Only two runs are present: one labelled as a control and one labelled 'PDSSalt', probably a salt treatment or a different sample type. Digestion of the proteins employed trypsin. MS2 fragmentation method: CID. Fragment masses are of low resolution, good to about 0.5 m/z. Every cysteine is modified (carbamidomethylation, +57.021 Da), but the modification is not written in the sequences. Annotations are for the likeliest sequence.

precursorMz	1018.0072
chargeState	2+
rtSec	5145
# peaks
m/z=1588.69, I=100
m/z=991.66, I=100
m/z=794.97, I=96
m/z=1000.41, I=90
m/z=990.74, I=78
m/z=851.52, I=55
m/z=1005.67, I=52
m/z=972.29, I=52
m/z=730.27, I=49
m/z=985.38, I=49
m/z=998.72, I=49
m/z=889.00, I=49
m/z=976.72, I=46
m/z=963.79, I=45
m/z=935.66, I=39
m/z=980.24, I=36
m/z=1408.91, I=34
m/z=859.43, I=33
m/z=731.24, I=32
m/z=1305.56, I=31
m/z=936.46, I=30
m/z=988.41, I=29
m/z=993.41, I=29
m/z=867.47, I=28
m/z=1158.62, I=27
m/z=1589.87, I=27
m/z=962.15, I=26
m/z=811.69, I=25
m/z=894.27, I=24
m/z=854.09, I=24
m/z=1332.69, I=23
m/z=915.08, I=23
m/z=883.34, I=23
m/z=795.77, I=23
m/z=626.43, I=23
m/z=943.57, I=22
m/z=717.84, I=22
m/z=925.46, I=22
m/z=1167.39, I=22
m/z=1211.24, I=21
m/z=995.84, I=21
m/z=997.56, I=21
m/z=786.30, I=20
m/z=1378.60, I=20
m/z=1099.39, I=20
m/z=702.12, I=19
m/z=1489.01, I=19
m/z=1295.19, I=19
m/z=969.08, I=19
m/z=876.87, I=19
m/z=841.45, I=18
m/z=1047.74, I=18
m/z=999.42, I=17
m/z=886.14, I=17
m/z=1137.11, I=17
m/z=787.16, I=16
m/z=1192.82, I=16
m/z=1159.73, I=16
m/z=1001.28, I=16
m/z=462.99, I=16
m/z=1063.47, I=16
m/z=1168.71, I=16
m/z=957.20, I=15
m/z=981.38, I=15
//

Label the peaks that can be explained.
730.27 y6 | 859.43 y7 +E | 972.29 y8 +L | 1378.60 y12 | 1588.69 y14 +PI | 794.97 y14^2 | 851.52 y15^2 +L | 786.30 b6 | 1063.47 b9 +GGY | 1305.56 b11 +LE | 1158.62 b10-H2O | 1159.73 b10-H2O+i | 1589.87 y14+i

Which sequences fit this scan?
WFLPIEGGYLEPEDLEK
Reliability: near certain

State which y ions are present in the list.
y6, y7, y8, y12, y14 and y15.

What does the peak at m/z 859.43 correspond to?
Assignment for m/z 859.43: y7, i.e. the last 7 residues (EPEDLEK), charge 1+.

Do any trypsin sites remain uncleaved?
Zero.